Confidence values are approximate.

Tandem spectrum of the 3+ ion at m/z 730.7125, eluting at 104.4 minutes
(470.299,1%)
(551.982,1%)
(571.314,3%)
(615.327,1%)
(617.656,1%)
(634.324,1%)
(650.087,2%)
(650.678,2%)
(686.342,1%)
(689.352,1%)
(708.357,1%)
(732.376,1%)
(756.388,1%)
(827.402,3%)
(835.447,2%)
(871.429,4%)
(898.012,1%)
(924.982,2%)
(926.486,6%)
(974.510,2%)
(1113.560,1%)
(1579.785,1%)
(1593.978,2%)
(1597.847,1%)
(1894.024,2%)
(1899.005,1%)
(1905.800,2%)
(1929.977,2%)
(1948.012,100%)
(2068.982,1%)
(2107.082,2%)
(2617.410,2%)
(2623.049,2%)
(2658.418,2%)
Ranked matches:
1. ELPPGVEELLNKGQDPLADR - 90%
Modifications: none; Elemental formula: C95H156N26O33; Share of listed intensity explained: 73%; Bond coverage: 7 of 19; Protein match: Major vault protein (MVP, Q14764); Taxon: Homo sapiens; Residues whose order the peaks leave open: E1-L2, P4-V6, E7-L10, N11-K12, G13-Q14, P16-R20
Ions assigned:
m/z 571.31: y5
m/z 617.66: y17^3+
m/z 686.34: y6
m/z 871.43: y8
m/z 974.51: y18^2+
m/z 1113.56: y10
m/z 1579.79: y14-18
m/z 1597.85: y14
m/z 1929.98: y18-18
m/z 1948.01: y18

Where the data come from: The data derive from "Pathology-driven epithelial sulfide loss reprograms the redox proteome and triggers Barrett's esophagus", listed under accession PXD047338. Taxonomy: Homo sapiens. For digestion, trypsin was used. MS instrument: timsTOF Pro 2.